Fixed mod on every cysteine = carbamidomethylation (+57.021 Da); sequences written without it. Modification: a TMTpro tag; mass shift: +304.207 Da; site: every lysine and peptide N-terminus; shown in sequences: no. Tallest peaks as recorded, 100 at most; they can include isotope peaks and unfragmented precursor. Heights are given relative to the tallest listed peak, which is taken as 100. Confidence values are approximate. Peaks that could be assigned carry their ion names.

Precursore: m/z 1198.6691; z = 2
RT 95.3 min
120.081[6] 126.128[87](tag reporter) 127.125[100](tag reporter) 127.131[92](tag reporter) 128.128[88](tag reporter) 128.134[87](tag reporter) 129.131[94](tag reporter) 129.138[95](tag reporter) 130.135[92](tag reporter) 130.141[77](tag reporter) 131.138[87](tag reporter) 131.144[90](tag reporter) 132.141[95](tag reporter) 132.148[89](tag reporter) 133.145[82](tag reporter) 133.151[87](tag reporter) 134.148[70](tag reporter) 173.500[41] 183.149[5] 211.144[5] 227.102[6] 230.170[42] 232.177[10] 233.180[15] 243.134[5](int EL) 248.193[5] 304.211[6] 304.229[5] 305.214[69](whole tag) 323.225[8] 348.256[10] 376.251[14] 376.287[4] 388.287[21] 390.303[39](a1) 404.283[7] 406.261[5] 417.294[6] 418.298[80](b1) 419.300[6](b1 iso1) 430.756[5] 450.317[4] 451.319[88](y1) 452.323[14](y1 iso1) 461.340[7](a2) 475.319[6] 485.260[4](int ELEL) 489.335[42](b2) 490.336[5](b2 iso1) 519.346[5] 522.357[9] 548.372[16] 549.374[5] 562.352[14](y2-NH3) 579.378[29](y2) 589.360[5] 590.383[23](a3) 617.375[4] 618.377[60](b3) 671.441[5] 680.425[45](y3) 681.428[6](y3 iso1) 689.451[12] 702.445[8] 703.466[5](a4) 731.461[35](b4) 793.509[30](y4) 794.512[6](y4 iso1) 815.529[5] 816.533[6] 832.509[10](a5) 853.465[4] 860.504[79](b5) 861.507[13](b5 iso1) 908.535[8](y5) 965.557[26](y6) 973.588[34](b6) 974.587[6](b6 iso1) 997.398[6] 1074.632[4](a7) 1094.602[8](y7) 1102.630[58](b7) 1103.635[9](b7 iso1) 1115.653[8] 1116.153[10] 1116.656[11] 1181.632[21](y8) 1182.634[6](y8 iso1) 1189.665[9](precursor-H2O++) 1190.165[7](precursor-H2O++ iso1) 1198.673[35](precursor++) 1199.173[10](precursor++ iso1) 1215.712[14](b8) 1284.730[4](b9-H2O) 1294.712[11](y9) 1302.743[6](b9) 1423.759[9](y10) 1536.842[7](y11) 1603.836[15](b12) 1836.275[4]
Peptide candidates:
* LAELELELSEGDITQK (0.99)
Modifications: only the fixed ones
Bond coverage: 15 of 15
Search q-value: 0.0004
Observed mass: 2395.324 Da
Residues the ladder does not order: none

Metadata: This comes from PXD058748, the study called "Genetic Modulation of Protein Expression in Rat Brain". Sample from Rattus norvegicus. Peptides were produced with trypsin as the protease. The measurements used Orbitrap Fusion as the mass spectrometer and HCD for fragmentation.